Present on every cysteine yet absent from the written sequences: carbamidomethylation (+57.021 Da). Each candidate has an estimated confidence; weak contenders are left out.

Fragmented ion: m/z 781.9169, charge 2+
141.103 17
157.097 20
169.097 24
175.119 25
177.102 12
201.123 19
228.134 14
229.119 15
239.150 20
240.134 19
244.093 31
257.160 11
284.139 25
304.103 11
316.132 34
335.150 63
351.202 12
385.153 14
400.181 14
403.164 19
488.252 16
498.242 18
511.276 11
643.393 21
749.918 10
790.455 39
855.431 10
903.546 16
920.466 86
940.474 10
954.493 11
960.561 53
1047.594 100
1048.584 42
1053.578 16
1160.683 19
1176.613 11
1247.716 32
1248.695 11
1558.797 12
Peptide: PAM[Oxidation]SLSGLFANAVLR
How sure: highly likely
Elemental formula: C69H115N19O20S | Monoisotopic mass: 1561.8286 Da | Matched intensity: 57% | Bonds covered: 9 of 14 | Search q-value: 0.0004 | Observed mass: 1561.819 Da | Residues the ladder does not order: P1-A2, A10-L14
Interpreted peaks:
* 141.10 = a2
* 169.10 = b2
* 175.12 = y1
* 201.12 = internal SL
* 316.13 = b3
* 385.15 = b4-H2O
* 403.16 = b4
* 498.24 = b5-H2O
* 643.39 = y6
* 749.92 = parent-CH4SO++
* 790.46 = y7
* 903.55 = y8
* 920.47 = b9
* 960.56 = y9
* 1047.59 = y10
* 1160.68 = y11
* 1247.72 = y12

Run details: The sample originates from Bos taurus. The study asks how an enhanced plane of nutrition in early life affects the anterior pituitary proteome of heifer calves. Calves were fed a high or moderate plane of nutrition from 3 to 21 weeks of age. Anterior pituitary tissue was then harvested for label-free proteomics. Experimental condition: material: anterior pituitary; time: 21 weeks of age. The protease here was trypsin. Peptides were fragmented with HCD and the spectra were recorded on Q Exactive HF.